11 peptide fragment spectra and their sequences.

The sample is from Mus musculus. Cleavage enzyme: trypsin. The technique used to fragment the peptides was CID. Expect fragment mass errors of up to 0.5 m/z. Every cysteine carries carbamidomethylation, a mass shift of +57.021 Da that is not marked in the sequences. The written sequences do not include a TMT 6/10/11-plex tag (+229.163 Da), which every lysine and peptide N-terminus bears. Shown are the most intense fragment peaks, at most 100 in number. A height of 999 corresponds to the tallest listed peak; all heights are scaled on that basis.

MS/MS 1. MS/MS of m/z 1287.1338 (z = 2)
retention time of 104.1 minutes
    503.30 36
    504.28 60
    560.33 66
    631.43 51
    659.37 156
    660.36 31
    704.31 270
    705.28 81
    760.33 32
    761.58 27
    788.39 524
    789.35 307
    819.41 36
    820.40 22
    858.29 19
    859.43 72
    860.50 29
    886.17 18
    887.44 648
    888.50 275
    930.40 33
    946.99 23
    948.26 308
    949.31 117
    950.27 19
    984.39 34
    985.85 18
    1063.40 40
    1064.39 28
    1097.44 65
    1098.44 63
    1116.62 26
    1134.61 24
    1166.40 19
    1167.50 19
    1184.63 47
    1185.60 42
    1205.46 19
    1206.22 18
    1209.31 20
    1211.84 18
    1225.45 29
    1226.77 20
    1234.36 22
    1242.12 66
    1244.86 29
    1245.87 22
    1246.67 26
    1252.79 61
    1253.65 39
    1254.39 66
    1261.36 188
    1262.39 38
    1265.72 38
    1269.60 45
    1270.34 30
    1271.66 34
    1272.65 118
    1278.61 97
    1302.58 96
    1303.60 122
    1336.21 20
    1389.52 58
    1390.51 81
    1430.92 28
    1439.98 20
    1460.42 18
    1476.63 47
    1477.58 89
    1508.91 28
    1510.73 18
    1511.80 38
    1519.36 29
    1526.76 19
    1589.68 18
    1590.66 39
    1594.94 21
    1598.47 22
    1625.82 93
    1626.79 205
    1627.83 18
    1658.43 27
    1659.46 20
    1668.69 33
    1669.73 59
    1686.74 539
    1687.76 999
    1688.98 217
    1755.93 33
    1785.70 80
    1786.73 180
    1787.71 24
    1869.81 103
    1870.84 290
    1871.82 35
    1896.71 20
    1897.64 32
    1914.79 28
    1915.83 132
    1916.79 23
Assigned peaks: {"y4": 504.28, "y6": 704.31, "y7": 819.41, "y8": 948.26, "y9": 1063.40, "y12": 1302.58, "y13": 1389.52, "y14": 1476.63, "y16": 1686.74, "y18": 1914.79, "b2": 503.30, "b3": 560.33, "b4": 659.37, "b5": 788.39, "b6": 887.44, "b7": 984.39, "b8": 1097.44, "b9": 1184.63, "b10": 1271.66, "b13": 1510.73, "b14": 1625.82, "b16": 1869.81, "y8-H2O": 930.40, "y16-H2O": 1668.69, "y16-NH3": 1669.73, "a4": 631.43, "a5": 760.33, "a6": 859.43, "b4 M+1": 660.36, "y6 M+1": 705.28, "b5 M+1": 789.35, "y7 M+1": 820.40, "b6 M+1": 888.50, "y8 M+1": 949.31, "y9 M+1": 1064.39, "b9 M+1": 1185.60}
Matches:
1. LCGVEVPLSSPAADEDAETEVR | 0.99
Mods: only the fixed ones
Chemical formula: C105[13C]4H178N27[15N]O41S
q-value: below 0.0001
From protein: Sphingosine-1-phosphate phosphatase 1 (Sgpp1, Q9JI99)

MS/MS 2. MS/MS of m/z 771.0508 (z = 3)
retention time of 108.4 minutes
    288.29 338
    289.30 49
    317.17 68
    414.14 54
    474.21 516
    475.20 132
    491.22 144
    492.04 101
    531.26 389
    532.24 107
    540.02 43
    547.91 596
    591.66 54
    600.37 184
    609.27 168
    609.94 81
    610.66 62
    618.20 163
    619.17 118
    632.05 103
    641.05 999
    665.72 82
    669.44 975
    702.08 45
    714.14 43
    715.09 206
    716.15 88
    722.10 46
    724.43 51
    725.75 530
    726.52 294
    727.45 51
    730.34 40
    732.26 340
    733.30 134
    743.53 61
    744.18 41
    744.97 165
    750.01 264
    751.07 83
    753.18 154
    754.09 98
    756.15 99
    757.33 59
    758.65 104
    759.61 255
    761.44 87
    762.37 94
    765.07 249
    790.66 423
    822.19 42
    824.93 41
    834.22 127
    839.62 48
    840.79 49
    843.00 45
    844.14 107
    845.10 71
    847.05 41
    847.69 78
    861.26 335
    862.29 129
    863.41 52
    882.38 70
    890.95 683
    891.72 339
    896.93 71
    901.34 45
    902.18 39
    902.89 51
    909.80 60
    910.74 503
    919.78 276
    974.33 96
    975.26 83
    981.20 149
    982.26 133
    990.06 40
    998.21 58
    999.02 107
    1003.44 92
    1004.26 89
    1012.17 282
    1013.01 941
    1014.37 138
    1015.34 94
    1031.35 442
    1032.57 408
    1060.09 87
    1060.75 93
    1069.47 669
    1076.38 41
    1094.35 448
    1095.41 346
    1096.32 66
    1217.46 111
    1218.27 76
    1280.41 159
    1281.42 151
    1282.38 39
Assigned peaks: {"y2": 288.29, "y3": 474.21, "y4": 531.26, "y5": 618.20, "y6": 732.26, "y7": 861.26, "y8": 974.33, "y9": 1031.35, "y10": 1217.46, "y10(2+)": 609.27, "y11(2+)": 665.72, "y17(2+)": 998.21, "b1": 317.17, "b2": 414.14, "b6": 834.22, "b7": 981.20, "b8": 1094.35, "b9": 1280.41, "b9(2+)": 641.05, "b10(2+)": 669.44, "b11(2+)": 725.75, "b12(2+)": 790.66, "b14(2+)": 890.95, "b15(2+)": 919.78, "b17(2+)": 1069.47, "b8-H2O": 1076.38, "b16-H2O(2+)": 1003.44, "b17-H2O(2+)": 1060.09, "y10-H2O(2+) or y5-H2O": 600.37, "b4 or b9-H2O(2+)": 632.05, "p-H2O(3+)": 765.07, "y3 M+1": 475.20, "y4 M+1": 532.24, "y6 M+1": 733.30, "y7 M+1": 862.29, "b8 M+1": 1095.41, "y10 M+1": 1218.27, "b9 M+1": 1281.42}
Matches:
1. SPSMSDFLWGLENSGWLR | 0.99
Mods: only the fixed ones
Chemical formula: C102[13C]4H156N25[15N]O30S
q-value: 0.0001
From protein: Phosphatidylinositol-3-phosphate phosphatase MTMR7 (Mtmr7, Q9Z2C9)

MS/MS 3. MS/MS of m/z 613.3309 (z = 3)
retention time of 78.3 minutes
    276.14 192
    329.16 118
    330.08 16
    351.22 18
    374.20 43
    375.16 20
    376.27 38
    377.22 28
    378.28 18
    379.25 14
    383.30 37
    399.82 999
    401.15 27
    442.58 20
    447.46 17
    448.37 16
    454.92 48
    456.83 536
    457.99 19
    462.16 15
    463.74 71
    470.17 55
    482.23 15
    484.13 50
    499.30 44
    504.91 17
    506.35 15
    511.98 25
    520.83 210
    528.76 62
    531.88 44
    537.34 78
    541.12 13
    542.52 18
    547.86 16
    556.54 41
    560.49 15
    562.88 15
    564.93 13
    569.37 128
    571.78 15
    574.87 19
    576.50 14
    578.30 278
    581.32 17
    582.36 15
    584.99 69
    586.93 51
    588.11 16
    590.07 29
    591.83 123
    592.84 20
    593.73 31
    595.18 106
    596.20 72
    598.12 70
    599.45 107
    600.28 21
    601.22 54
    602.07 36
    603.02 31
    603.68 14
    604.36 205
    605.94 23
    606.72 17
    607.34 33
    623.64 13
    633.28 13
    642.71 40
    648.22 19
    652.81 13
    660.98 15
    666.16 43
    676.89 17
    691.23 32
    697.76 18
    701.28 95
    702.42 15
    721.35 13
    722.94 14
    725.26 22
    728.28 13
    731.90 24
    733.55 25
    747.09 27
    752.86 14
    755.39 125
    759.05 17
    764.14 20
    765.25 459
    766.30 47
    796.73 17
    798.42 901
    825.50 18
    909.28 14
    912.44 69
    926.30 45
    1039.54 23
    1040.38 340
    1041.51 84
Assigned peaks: {"y3": 329.16, "y5": 604.36, "y6": 701.28, "y7": 798.42, "y7(2+)": 399.82, "y8": 926.30, "y8(2+)": 463.74, "y9(2+)": 537.34, "y10(2+)": 586.93, "b4": 666.16, "b5": 765.25, "b6": 912.44, "b7": 1040.38, "b7(2+)": 520.83, "b8(2+)": 569.37, "b11(2+)": 755.39, "b6(2+) or y4": 456.83, "y6 M+1": 702.42, "b5 M+1": 766.30, "b7 M+1": 1041.51}
Matches:
1. YSVSVFQPPFQPGR | 0.99
Mods: only the fixed ones
Chemical formula: C84[13C]4H129N20[15N]O22
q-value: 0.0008
From protein: Ubiquitin carboxyl-terminal hydrolase 19 (Usp19, Q3UJD6)

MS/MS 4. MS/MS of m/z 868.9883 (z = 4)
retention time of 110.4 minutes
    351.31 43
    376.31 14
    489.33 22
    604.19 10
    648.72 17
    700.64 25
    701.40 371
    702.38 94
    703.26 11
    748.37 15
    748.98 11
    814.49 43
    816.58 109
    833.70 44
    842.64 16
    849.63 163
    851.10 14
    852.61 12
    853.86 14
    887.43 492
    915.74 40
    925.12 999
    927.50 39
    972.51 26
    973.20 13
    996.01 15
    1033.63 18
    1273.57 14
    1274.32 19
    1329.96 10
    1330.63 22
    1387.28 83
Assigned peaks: {"y2": 489.33, "y4": 701.40, "y4(2+)": 351.31, "y5": 814.49, "y6": 927.50, "b13(2+)": 972.51, "b18(3+)": 816.58, "b19(3+)": 849.63, "b20(2+)": 1330.63, "b20(3+)": 887.43, "b21(3+)": 925.12, "y4 M+1": 702.38}
Matches:
1. KAEADRIVFENPDPSDGFVLIPDLK | 0.90
Mods: only the fixed ones
Chemical formula: C150[13C]12H257N34[15N]3O46
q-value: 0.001
From protein: m7GpppX diphosphatase (Dcps, Q9DAR7)

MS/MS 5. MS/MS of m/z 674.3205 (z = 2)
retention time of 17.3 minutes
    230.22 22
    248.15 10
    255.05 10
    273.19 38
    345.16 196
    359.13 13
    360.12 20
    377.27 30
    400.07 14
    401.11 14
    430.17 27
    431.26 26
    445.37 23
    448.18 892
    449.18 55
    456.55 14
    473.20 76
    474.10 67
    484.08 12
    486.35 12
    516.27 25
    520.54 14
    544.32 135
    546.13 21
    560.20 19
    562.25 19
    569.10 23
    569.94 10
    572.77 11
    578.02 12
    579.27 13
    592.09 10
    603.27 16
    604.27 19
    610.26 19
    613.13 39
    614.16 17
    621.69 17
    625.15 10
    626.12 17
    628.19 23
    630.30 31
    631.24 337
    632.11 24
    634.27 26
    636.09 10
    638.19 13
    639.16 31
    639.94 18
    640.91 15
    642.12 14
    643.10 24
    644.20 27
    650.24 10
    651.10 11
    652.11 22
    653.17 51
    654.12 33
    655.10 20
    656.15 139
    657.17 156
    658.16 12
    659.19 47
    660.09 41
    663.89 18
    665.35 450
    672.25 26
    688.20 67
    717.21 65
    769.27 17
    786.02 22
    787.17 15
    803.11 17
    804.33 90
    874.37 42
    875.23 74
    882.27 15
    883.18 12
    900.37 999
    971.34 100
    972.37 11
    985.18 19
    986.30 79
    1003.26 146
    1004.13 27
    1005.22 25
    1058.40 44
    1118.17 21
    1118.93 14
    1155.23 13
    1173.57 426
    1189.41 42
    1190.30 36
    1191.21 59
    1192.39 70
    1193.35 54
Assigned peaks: {"y4": 448.18, "y7": 717.21, "y8": 804.33, "y9": 875.23, "y10": 1003.26, "b1": 345.16, "b2": 473.20, "b3": 544.32, "b4": 631.24, "b5": 688.20, "b7": 900.37, "b8": 971.34, "b9": 1058.40, "b10": 1173.57, "y3-NH3": 360.12, "y4-H2O": 430.17, "y5-NH3": 546.13, "y10-NH3": 986.30, "a3": 516.27, "p-H2O(2+)": 665.35, "y4 M+1": 449.18, "b4 M+1": 632.11, "b8 M+1": 972.37, "y10 M+1": 1004.13}
Matches:
1. DQASGPDASDR | 0.99
Mods: only the fixed ones
Chemical formula: C50[13C]4H87N16[15N]O23
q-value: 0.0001
From protein: Protein phosphatase 1 regulatory subunit 3F (Ppp1r3f, Q9JIG4)

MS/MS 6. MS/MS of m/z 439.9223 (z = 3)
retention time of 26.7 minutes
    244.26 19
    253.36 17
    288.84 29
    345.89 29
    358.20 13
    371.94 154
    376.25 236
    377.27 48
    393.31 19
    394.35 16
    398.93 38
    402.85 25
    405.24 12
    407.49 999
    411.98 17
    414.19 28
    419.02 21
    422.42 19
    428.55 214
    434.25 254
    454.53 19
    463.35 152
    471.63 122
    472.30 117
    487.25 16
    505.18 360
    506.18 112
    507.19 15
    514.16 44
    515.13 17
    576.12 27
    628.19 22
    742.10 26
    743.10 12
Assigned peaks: {"y1": 376.25, "y2": 505.18, "y3": 576.12, "y4(2+)": 345.89, "y5(2+)": 402.85, "b3": 514.16, "b4": 628.19, "b5": 742.10, "b5(2+)": 371.94, "b6(2+)": 407.49, "b7(2+) or y7-H2O(2+)": 471.63, "y1 M+1": 377.27, "y2 M+1": 506.18, "b3 M+1": 515.13, "b5 M+1": 743.10}
Matches:
1. QGVNNAEK | 0.99
Mods: only the fixed ones
Chemical formula: C50[13C]8H98N14[15N]2O18
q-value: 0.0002
From protein: Glutaminase kidney isoform, mitochondrial (Gls, D3Z7P3)

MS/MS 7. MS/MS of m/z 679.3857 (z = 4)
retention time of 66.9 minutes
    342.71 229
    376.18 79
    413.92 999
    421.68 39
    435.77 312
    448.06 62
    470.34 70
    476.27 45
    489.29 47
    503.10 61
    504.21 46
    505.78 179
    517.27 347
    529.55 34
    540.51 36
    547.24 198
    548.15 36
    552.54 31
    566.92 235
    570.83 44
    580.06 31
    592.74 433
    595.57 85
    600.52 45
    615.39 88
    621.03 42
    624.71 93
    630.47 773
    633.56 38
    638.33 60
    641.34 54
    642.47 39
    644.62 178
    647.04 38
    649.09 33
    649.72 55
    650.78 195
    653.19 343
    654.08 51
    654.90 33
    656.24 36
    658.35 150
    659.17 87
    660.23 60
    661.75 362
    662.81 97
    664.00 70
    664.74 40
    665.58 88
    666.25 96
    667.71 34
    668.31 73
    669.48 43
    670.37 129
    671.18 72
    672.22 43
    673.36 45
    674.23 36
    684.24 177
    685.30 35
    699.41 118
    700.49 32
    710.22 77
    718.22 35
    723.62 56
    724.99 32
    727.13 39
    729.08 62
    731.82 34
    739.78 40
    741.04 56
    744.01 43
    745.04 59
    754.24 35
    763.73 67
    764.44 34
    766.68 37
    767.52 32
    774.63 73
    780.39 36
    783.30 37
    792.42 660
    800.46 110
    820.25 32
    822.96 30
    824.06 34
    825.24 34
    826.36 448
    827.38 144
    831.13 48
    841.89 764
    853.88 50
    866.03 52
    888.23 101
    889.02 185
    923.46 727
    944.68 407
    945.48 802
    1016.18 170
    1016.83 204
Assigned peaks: {"y1": 376.18, "b7(2+)": 505.78, "y3-NH3": 615.39, "b5(2+) or y5(2+)": 413.92, "y5 or b5": 826.36, "y15(2+) or b15(2+)": 945.48}
Matches:
1. RLDPDAIPSPQLNELPPQQK | 0.90
Mods: only the fixed ones
Chemical formula: C115[13C]8H202N30[15N]2O36
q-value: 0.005
From protein: MKIAA0079 protein (Sec24c, Q80U83)

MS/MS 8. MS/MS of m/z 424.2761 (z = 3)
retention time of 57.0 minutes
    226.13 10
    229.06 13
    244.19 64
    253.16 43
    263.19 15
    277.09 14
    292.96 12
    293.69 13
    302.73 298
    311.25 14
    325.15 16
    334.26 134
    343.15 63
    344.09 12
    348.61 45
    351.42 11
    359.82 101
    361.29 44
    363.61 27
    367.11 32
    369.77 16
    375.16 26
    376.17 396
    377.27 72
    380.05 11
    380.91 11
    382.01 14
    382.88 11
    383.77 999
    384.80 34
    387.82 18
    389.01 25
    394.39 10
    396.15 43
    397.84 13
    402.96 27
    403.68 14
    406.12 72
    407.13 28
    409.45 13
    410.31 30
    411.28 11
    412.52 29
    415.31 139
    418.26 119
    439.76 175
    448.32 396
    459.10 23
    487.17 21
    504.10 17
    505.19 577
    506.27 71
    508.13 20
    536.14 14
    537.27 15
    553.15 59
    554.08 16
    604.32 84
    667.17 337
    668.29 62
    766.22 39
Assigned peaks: {"y1": 376.17, "y2": 505.19, "y2(2+)": 253.16, "y3": 604.32, "y3(2+)": 302.73, "y4(2+)": 359.82, "b1": 343.15, "b4(2+)": 334.26, "b5(2+)": 383.77, "b6(2+)": 448.32, "y2-H2O": 487.17, "b6-H2O(2+) or b6-NH3(2+)": 439.76, "p-H2O(3+)": 418.26, "y1 M+1": 377.27, "y2 M+1": 506.27}
Matches:
1. IPLNVEK | 0.95
Mods: only the fixed ones
Chemical formula: C53[13C]8H105N11[15N]2O15
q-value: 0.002
From protein: Acetyl-CoA carboxylase 1 (Acaca, Q5SWU9)

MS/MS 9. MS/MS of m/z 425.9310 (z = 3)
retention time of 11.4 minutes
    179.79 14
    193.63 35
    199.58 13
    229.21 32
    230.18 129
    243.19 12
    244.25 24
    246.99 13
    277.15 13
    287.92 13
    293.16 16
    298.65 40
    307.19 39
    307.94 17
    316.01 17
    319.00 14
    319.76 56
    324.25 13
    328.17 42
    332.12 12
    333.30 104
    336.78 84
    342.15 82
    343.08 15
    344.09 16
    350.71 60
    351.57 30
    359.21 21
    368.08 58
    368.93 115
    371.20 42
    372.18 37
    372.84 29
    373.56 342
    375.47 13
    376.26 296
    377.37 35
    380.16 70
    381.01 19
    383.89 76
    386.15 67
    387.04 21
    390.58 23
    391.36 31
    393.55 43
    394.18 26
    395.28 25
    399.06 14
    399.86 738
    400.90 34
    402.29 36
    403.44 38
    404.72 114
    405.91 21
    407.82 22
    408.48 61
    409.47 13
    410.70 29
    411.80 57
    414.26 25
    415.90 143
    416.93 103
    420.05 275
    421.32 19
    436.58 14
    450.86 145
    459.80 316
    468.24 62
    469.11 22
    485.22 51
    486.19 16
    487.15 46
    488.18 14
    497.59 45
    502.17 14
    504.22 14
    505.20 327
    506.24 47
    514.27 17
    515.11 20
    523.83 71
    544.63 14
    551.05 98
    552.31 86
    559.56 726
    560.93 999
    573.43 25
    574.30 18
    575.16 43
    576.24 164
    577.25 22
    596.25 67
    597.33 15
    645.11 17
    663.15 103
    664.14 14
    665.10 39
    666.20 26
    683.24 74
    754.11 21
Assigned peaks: {"y1": 376.26, "y2": 505.20, "y3": 576.24, "y4": 663.15, "b2": 485.22, "b6(2+)": 450.86, "b4-NH3(2+) or b4-H2O(2+)": 342.15, "p-H2O(3+)": 420.05, "y1 M+1": 377.37, "b2 M+1": 486.19, "y2 M+1": 506.24, "y3 M+1": 577.25, "y4 M+1": 664.14}
Matches:
1. RVQSAEK | 0.99
Mods: only the fixed ones
Chemical formula: C49[13C]8H100N14[15N]2O16
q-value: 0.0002

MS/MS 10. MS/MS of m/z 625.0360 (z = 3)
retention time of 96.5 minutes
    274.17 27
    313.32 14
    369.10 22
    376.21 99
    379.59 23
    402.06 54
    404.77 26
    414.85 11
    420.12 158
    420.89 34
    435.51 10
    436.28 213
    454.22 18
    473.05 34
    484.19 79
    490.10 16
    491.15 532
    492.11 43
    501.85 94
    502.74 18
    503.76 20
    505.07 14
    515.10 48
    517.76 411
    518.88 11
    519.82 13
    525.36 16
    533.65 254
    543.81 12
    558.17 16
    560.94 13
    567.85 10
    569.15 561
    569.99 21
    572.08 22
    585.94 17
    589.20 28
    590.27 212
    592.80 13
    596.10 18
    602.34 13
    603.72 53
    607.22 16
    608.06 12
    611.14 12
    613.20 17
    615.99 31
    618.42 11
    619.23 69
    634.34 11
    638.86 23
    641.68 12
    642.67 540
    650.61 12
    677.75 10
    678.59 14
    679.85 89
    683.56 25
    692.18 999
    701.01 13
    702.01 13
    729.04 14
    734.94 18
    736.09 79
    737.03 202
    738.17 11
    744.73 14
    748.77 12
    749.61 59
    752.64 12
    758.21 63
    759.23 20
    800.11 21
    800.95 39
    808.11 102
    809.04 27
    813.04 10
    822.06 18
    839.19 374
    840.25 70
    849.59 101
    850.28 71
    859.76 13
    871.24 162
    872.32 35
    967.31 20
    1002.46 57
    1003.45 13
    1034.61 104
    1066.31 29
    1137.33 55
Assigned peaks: {"y2": 274.17, "y3": 402.06, "y4": 515.10, "y7": 839.19, "y7(2+)": 420.12, "y8": 1002.46, "y8(2+)": 501.85, "b6": 758.21, "b7": 871.24, "b7(2+)": 436.28, "b8": 1034.61, "b8(2+)": 517.76, "b11(2+)": 679.85, "b14(2+)": 849.59, "b6 M+1": 759.23, "y7 M+1": 840.25, "b7 M+1": 872.32, "y8 M+1": 1003.45}
Matches:
1. GVLMAGLYPNLIQVR | 0.99
Mods: only the fixed ones
Chemical formula: C83[13C]4H146N21[15N]O21S
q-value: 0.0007

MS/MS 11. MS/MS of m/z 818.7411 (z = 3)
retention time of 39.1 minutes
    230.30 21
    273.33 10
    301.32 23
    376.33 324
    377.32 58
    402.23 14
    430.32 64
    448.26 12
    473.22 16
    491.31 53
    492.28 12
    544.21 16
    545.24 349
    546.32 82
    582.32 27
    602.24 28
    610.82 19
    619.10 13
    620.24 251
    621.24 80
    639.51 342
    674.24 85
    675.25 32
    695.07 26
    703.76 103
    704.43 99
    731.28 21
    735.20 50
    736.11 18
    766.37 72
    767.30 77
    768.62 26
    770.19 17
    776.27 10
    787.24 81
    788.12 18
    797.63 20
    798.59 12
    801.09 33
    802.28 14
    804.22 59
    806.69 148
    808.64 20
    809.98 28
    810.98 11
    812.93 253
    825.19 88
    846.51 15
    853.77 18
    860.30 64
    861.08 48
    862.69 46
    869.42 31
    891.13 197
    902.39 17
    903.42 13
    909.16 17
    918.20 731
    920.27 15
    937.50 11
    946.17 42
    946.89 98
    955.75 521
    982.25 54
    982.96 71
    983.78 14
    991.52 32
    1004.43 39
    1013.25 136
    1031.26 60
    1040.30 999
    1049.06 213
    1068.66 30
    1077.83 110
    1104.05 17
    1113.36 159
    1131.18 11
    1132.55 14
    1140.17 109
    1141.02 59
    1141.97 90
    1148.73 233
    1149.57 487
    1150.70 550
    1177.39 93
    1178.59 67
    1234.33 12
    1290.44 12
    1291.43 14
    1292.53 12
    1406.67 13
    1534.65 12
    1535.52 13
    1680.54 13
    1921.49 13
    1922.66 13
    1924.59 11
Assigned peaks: {"y1": 376.33, "y2": 491.31, "y3": 620.24, "y4": 735.20, "y6(2+)": 582.32, "y8(2+)": 639.51, "y9": 1406.67, "y9(2+)": 703.76, "y10(2+)": 768.62, "y12(2+)": 862.69, "y13(2+)": 891.13, "y14(2+)": 955.75, "y15(2+)": 1013.25, "y16(2+)": 1077.83, "b1": 301.32, "b2": 430.32, "b3": 545.24, "b4": 674.24, "b5": 731.28, "b9": 1177.39, "b12(2+)": 825.19, "b13(2+)": 860.30, "b14(2+)": 918.20, "b15(2+)": 982.96, "b16(2+)": 1040.30, "y3-H2O": 602.24, "y9-H2O(2+)": 695.07, "y11-H2O(2+)": 809.98, "y16-H2O(2+)": 1068.66, "y14-NH3(2+) or y14-H2O(2+)": 946.89, "p-H2O(3+)": 812.93, "y1 M+1": 377.32, "y2 M+1": 492.28, "b3 M+1": 546.32, "y3 M+1": 621.24, "b4 M+1": 675.25, "y4 M+1": 736.11}
Matches:
1. AEDEGSTEEGGKADEDK | 0.99
Mods: only the fixed ones
Chemical formula: C92[13C]12H167N22[15N]3O42
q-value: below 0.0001
From protein: Transcription elongation factor A protein-like 5 (Tceal5, Q8CCT4)